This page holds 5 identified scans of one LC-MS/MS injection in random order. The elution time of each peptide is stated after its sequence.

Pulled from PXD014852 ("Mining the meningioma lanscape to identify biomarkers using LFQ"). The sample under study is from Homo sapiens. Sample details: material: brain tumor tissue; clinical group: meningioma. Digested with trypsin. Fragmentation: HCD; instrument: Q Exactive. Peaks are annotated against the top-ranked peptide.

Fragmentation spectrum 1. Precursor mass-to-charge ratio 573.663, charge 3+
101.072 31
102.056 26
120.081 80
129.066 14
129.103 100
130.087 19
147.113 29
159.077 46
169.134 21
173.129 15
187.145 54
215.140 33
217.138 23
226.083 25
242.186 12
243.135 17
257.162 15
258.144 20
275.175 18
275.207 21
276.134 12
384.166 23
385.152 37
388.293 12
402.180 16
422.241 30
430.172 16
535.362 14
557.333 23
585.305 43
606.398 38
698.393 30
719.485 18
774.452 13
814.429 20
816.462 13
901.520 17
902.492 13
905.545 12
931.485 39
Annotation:
147.113,y1+
275.207,y2+
388.293,y3+
535.362,y4+
606.398,y5+
719.485,y6+
905.545,y7+
557.333,b5+
814.429,b7+
129.103,y1-H2O+
130.087,y1-NH3+
101.072,Q immonium
102.056,E immonium
120.081,F immonium
Call: KVESLQEE[+57.0215]IAFLKK
How sure: high
Alternative assignments: none found
Eluted at 70.8 min

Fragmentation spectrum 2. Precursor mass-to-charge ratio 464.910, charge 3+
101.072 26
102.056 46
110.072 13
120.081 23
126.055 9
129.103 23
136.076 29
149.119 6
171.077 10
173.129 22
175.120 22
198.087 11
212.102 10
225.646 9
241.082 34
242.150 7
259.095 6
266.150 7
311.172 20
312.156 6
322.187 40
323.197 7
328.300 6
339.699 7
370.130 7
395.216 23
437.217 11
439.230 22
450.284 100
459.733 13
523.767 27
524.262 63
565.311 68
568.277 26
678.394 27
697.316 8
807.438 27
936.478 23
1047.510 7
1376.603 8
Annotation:
450.284,y3+
225.646,y3++
565.311,y4+
678.394,y5+
339.699,y5++
807.438,y6+
936.478,y7+
129.103,y1-H2O+
395.216,y6-H2O++
1047.510,y8-NH3+
523.767,y8-H2O++
524.262,y8-NH3++
198.087,b2-H2O+
311.172,b3-H2O+
312.156,b3-NH3+
439.230,b4-H2O+
568.277,b5-H2O+
697.316,b6-H2O+
101.072,a1+
241.082,int EE-H2O
242.150,int LQ
259.095,int EE
102.056,E immonium
120.081,F immonium
Call: QSLQEELDFRK
How sure: very high
Alternative assignments: none found
Eluted at 46.0 min

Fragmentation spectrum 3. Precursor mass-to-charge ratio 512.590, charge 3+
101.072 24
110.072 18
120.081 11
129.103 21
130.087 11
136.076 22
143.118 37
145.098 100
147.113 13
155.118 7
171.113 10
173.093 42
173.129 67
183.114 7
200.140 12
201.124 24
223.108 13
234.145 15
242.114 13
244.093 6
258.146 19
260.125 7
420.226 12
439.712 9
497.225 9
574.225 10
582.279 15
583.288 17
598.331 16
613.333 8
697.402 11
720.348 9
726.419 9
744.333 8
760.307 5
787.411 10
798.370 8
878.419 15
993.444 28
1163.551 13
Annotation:
147.113,y1+
234.145,y2+
420.226,y3+
583.288,y4+
720.348,y5+
878.419,y7+
439.712,y7++
993.444,y8+
497.225,y8++
1163.551,y10+
582.279,y10++
173.093,b2+
260.125,b3+
129.103,y1-H2O+
130.087,y1-NH3+
242.114,b3-H2O+
145.098,a2+
143.118,int LG-CO
171.113,int LG
173.129,int SL-CO
183.114,int SL-H2O
201.124,int SL
258.146,int SLG
110.072,H immonium
136.076,Y immonium
Call: TASLGIDGTHYWSK
How sure: very high
Alternative assignments: none found
Eluted at 51.8 min

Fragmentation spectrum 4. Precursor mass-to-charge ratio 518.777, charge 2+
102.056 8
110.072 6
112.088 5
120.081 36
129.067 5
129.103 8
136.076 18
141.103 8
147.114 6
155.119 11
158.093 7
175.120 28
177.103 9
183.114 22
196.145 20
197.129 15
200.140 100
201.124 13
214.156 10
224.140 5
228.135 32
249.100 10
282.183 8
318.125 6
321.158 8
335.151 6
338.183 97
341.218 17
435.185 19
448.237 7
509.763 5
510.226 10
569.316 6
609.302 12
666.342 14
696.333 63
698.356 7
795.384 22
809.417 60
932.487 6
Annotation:
175.120,y1+
338.183,y2+
609.302,y5+
696.333,y6+
809.417,y7+
228.135,b2+
341.218,b3+
158.093,y1-NH3+
321.158,y2-NH3+
200.140,a2+
183.114,int LS-H2O
201.124,int LS
112.088,R-NH3 immonium
136.076,Y immonium
Call: NLLSVGDYR
How sure: very high
Alternative assignments: none found
Eluted at 60.8 min

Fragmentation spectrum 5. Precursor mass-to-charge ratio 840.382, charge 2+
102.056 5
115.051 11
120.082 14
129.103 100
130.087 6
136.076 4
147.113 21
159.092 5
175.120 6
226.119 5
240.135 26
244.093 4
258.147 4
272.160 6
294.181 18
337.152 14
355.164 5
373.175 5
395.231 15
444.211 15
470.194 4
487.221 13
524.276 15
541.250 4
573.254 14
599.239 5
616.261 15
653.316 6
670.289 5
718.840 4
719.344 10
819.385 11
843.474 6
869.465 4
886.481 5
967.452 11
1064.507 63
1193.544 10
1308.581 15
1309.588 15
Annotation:
147.113,y1+
294.181,y2+
395.231,y3+
524.276,y4+
653.316,y5+
967.452,y8+
1064.507,y9+
1193.544,y10+
1308.581,y11+
718.840,y12++
115.051,b1+
244.093,b2+
487.221,b4+
616.261,b5+
129.103,y1-H2O+
130.087,y1-NH3+
355.164,b3-NH3+
470.194,b4-NH3+
599.239,b5-NH3+
226.119,int PGA
240.135,int EK-H2O
258.147,int EK
373.175,int EKD
670.289,int PGAWEE
102.056,E immonium
120.082,F immonium
159.092,W immonium
1309.588,y11+ isotope
Call: [+43.0058]-AEKDEPGAWEETFK
How sure: high
Alternative assignments: none found
Eluted at 78.6 min